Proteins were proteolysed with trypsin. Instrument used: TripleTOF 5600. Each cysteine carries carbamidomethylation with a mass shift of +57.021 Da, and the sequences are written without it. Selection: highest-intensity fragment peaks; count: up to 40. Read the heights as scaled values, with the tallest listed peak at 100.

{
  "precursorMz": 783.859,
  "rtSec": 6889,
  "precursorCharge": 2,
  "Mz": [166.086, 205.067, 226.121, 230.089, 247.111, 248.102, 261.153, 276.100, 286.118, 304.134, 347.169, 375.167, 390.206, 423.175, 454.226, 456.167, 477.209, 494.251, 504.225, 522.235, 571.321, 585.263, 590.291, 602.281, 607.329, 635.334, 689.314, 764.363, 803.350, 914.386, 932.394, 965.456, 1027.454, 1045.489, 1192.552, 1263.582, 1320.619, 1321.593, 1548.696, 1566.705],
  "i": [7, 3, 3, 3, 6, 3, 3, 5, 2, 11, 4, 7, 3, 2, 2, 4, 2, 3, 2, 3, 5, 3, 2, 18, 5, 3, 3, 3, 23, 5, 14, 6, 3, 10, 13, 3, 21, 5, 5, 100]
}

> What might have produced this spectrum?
{"VM(+15.99)GAFLEGGSPDENK": 0.99}

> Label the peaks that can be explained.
{"261.153": "y2", "390.206": "y3", "602.281": "y5", "689.314": "y6", "803.350": "y8", "932.394": "y9", "1045.489": "y10", "1192.552": "y11", "1263.582": "y12", "1320.619": "y13", "247.111": "b2", "304.134": "b3", "375.167": "b4", "522.235": "b5", "635.334": "b6", "764.363": "b7", "965.456": "b10", "585.263": "y5-NH3", "914.386": "y9-H2O", "1027.454": "y10-H2O", "286.118": "b3-H2O", "504.225": "b5-H2O", "607.329": "a6", "1566.705": "precursor", "205.067": "int M(+15.99)G", "276.100": "int M(+15.99)GA"}